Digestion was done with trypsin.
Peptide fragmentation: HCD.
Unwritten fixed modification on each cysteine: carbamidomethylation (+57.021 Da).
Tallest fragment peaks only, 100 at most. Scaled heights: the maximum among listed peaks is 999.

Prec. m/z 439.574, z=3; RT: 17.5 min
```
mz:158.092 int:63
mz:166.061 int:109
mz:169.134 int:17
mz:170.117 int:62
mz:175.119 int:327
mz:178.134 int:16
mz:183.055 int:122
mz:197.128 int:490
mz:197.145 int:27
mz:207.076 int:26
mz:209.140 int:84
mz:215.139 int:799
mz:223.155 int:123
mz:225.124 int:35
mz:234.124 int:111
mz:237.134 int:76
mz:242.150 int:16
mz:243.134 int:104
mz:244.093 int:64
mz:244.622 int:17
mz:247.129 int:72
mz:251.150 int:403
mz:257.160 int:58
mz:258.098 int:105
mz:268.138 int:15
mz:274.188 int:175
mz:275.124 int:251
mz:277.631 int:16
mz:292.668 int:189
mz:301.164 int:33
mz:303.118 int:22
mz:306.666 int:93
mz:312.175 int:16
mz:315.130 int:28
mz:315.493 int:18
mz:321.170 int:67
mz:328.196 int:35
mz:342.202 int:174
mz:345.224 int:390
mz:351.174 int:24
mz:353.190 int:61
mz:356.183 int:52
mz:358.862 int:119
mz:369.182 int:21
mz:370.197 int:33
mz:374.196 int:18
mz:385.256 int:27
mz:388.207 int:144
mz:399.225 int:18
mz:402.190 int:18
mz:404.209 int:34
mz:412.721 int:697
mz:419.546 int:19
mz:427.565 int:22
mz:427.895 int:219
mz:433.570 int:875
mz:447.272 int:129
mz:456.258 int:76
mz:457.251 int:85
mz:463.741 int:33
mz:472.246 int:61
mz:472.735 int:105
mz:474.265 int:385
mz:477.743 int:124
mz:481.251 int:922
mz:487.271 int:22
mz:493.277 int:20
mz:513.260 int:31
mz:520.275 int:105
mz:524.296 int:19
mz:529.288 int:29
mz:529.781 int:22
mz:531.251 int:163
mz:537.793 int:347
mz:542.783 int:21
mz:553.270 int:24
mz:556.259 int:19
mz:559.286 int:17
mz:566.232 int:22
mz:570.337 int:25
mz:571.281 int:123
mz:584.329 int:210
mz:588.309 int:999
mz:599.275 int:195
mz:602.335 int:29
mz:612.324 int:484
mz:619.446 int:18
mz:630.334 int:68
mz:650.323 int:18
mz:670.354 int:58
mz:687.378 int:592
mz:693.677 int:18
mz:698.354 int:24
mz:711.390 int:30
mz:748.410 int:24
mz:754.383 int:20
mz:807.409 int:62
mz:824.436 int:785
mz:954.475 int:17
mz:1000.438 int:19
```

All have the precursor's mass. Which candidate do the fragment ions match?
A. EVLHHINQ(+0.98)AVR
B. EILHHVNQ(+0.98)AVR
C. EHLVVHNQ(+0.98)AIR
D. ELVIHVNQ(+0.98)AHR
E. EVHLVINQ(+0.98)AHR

B

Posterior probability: 99%
Identified fragments: 158.092 = y1-NH3 | 175.119 = y1 | 209.140 = HV-CO internal | 215.139 = a2 | 223.155 = LH-CO internal | 225.124 = b2-H2O | 237.134 = HV internal | 243.134 = b2 | 244.093 = NQ(+0.98) internal | 247.129 = HH-CO internal | 251.150 = LH internal | 257.160 = y2-NH3 | 274.188 = y2 | 275.124 = HH internal | 306.666 = b5-H2O++ | 315.130 = NQ(+0.98)A internal | 321.170 = y8+++ | 328.196 = y3-NH3 | 345.224 = y3 | 351.174 = HVN internal | 358.862 = y9+++ | 374.196 = HHV internal | 388.207 = LHH internal | 404.209 = y7-NH3++ | 412.721 = y7++ | 433.570 = p-H2O+++ | 456.258 = y4-H2O | 472.735 = y8-NH3++ | 474.265 = y4 | 477.743 = b8-H2O++ | 481.251 = y8++ | 493.277 = b4 | 513.260 = b9-H2O++ | 537.793 = y9++ | 571.281 = y5-NH3 | 588.309 = y5 | 612.324 = b5-H2O | 630.334 = b5 | 670.354 = y6-NH3 | 687.378 = y6 | 711.390 = b6-H2O | 807.409 = y7-NH3 | 824.436 = y7 | 954.475 = b8-H2O